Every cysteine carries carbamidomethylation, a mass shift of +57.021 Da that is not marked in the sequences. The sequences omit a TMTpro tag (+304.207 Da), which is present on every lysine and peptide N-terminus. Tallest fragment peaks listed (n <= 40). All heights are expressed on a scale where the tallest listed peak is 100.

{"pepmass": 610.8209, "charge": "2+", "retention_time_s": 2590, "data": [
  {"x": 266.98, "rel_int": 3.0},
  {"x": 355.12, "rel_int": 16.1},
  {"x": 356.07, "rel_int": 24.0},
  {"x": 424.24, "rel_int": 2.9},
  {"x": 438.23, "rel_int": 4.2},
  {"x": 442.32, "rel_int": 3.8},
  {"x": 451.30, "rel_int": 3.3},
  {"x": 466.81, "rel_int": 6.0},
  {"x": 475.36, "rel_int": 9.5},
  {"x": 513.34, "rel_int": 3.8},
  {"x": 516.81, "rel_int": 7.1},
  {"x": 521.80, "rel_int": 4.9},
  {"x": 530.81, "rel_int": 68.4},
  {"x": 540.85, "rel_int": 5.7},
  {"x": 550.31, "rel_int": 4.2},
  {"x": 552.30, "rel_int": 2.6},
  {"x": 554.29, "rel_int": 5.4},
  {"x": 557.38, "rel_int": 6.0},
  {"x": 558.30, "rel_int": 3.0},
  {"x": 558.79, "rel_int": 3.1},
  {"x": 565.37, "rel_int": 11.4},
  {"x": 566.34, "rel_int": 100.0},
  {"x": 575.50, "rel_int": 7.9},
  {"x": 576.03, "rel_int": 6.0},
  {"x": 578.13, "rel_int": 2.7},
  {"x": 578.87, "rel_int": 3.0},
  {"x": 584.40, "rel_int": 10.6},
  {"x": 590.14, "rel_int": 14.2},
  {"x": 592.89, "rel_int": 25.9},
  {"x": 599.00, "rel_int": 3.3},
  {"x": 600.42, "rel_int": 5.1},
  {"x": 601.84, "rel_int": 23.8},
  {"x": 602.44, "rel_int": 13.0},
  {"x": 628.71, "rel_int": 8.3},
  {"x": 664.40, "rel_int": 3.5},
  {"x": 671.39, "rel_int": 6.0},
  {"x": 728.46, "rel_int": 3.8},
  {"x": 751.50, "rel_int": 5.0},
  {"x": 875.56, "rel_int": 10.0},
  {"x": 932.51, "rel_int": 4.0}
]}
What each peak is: 442.32 -> b1 | 475.36 -> y5-H2O | 513.34 -> b2 | 530.81 -> b8 2+ | 550.31 -> y6 | 566.34 -> b9 2+ | 600.42 -> b3 | 601.84 -> p-H2O 2+ | 671.39 -> b4 | 728.46 -> b5 | 875.56 -> b6 | 932.51 -> b7
Suggested sequence: HASAGFGQAA (prob. 99%)
Mods: only the fixed ones; Monoisotopic mass: 1219.6270 Da; Mass error: +0.2 ppm; Source protein: Neprosin PEP catalytic domain-containing protein (KY5_7519, A0A291QLY1); Position in protein: 351-360; Cleavage: one end was not made by the enzyme; Stretches of unproven order: none

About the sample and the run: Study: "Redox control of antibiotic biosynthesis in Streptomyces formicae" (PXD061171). Biological source: Streptomyces formicae. Conditions of this sample: material: whole-cell biomass; medium: SFM agar; time: 5 days growth. Proteins were digested with trypsin. The fragmentation method was CID, and the measurements were made on Orbitrap Eclipse. Fragment m/z values are accurate only to about 0.5.